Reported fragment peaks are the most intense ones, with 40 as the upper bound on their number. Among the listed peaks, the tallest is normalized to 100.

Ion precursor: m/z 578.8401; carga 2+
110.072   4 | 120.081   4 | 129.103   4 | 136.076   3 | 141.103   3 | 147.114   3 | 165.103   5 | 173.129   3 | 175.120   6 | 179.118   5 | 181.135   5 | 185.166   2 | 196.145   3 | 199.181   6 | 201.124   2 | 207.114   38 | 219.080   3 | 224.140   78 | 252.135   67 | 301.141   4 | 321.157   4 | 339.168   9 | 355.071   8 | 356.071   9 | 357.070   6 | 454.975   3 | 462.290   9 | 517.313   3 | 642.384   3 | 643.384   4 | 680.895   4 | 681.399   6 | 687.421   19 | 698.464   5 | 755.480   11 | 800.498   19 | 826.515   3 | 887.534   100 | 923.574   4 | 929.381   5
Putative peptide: [+42.0106]-NLSLGLQTLR (almost certain)
Modifications: acetylation on the N-terminus
Formula: C50H89N15O16
Share of listed intensity explained: 48%
Cleavages seen: 5 of 9
Measured neutral mass: 1155.666 Da
Interpreted peaks:
- 887.53: y8
- 252.14: b2-H2O
- 800.50: y7
- 687.42: y6
- 339.17: b3-H2O
- 175.12: y1
- 173.13: internal LS-CO
- 517.31: y4
- 201.12: internal LS

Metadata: The sample was sourced from Homo sapiens. The proteins underwent trypsin digestion. Precursor fragmentation: HCD.